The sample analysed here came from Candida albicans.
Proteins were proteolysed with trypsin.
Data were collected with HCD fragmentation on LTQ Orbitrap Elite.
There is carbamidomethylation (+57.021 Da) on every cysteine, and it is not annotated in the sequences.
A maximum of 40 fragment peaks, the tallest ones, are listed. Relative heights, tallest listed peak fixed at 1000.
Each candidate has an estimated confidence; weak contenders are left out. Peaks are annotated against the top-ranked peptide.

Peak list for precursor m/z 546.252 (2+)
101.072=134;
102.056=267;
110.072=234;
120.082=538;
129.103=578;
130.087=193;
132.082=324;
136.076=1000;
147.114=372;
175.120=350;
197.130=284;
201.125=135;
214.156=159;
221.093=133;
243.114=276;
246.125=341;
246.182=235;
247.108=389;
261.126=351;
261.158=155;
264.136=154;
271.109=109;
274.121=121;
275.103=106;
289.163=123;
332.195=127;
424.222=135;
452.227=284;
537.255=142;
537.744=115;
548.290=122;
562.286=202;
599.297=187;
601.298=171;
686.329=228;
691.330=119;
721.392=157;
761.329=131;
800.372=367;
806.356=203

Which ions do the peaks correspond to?
175.120 = y1+; 289.163 = y2+; 452.227 = y3+; 599.297 = y4+; 686.329 = y5+; 800.372 = y6+; 274.121 = b2-H2O+; 275.103 = b2-NH3+; 101.072 = a1+; 264.136 = a2+; 537.744 = precursor-NH3++; 120.082 = imm(F); 136.076 = imm(Y)

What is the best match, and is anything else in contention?
1. QYNSFYNR (confidence 99%)

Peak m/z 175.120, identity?
The peak at m/z 175.120 is the ion y1+, which here means the last residue (R), charge 1+.

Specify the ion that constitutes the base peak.
m/z 136.076 is identified as imm(Y), representing the immonium ion of tyrosine.

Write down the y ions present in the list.
y1, y2, y3, y4, y5 and y6.

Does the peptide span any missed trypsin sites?
There are none.